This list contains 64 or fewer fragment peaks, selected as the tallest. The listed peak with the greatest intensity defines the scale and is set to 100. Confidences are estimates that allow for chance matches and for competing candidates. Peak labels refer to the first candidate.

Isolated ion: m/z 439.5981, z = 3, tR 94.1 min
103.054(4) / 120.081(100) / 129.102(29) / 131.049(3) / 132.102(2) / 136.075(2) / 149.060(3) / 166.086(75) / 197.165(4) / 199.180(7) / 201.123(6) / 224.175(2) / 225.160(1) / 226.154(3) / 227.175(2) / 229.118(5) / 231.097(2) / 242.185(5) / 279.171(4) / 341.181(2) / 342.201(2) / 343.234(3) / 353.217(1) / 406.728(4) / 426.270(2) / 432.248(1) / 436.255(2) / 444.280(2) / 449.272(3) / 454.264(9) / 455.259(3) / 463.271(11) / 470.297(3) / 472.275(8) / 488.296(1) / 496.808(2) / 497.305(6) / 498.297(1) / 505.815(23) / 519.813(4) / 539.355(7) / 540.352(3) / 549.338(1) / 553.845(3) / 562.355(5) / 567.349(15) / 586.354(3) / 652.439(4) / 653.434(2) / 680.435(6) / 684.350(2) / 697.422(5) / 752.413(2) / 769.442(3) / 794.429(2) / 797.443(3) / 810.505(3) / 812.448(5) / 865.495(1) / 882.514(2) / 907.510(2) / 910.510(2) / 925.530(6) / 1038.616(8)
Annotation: {"y1+": 166.086, "y2+": 279.171, "b2+": 242.185, "b3+": 343.234, "b4+": 472.275, "b6+": 697.422, "b7+": 812.448, "b7++": 406.728, "b8+": 925.530, "b8++": 463.271, "b9+": 1038.616, "b9++": 519.813, "b2-H2O+": 224.175, "b2-NH3+": 225.160, "b4-H2O+": 454.264, "b10-H2O++": 567.349, "a4+": 444.280, "internal LL-CO": 199.180, "internal DL-CO": 201.123, "internal PK": 226.154, "internal LL": 227.175, "internal DL": 229.118, "internal TE": 231.097, "internal PKD": 341.181, "internal DLL": 342.201, "internal KDLL": 470.297, "internal PKDLLI": 680.435, "imm(F)": 120.081}
Rank 1: KLTEPKDLLIF (confident)
Formula: C63H105N13O17 | Theoretical neutral mass: 1315.7751 Da | Mass error: -2.0 ppm | Share of listed intensity explained: 68% | Cleavages seen: 8 of 10 | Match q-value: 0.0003 | Protein: Mannose-6-phosphate isomerase (MPI, P34949) | Neutral mass: 1315.772 Da

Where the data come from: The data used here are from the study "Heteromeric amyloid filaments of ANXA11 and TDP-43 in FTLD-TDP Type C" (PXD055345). Sample origin: Homo sapiens. Conditions of this sample: material: prefrontal cortex, sarkosyl-insoluble filament extract; clinical group: FTLD-TDP type C; extract: sarkosyl-insoluble, chymotrypsin digest; fraction: 1. Digestion: chymotrypsin. Precursors were fragmented using HCD; instrument: Q Exactive Plus.